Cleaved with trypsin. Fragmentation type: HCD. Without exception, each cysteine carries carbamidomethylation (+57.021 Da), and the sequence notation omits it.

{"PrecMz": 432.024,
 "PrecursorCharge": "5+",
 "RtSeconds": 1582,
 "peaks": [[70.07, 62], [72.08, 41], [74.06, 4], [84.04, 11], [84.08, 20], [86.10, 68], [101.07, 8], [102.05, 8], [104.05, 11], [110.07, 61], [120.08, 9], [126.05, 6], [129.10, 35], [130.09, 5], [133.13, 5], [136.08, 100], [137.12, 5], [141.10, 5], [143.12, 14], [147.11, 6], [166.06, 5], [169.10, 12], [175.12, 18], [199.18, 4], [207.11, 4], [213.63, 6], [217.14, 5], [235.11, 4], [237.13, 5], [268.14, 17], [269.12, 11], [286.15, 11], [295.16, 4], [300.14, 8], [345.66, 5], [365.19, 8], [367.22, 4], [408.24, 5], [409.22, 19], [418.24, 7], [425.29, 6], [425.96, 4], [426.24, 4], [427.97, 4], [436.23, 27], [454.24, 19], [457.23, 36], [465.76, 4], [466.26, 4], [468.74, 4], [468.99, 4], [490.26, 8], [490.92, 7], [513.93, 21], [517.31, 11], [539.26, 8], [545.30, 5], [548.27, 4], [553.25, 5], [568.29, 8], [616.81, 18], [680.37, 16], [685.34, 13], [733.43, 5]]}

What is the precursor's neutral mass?
The neutral mass is 2155.084 Da, from (m/z − 1.00728) × 5.

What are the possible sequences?
ERPAYAVHGNMLHYVKDR
Probability correct: 99%

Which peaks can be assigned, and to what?
* 70.07 = immonium P
* 72.08 = immonium V
* 84.04 = immonium E-18
* 84.08 = immonium K-17
* 86.10 = immonium L/I
* 102.05 = a1
* 104.05 = immonium M
* 110.07 = immonium H
* 136.08 = immonium Y
* 175.12 = y1
* 207.11 = internal AY-28
* 235.11 = internal AY
* 237.13 = internal VH
* 268.14 = b2-18
* 269.12 = b2-17
* 286.15 = b2
* 365.19 = b3-18
* 409.22 = y6(2+)
* 418.24 = y3
* 426.24 = a4
* 436.23 = b4-18
* 454.24 = b4
* 457.23 = y11(3+)
* 465.76 = y7(2+)
* 466.26 = y7(2+) isotope
* 490.26 = y12(3+)
* 513.93 = y13(3+)
* 517.31 = y4
* 539.26 = b10-18(2+)
* 568.29 = y14(3+)
* 616.81 = y10(2+)
* 680.37 = y5
* 685.34 = y11(2+)

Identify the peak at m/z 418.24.
Ion y3 is the peak at m/z 418.24: the last 3 residues (KDR), charge 1+.

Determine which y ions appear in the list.
y1, y3, y4, y5, y6, y7, y10, y11, y12, y13 and y14.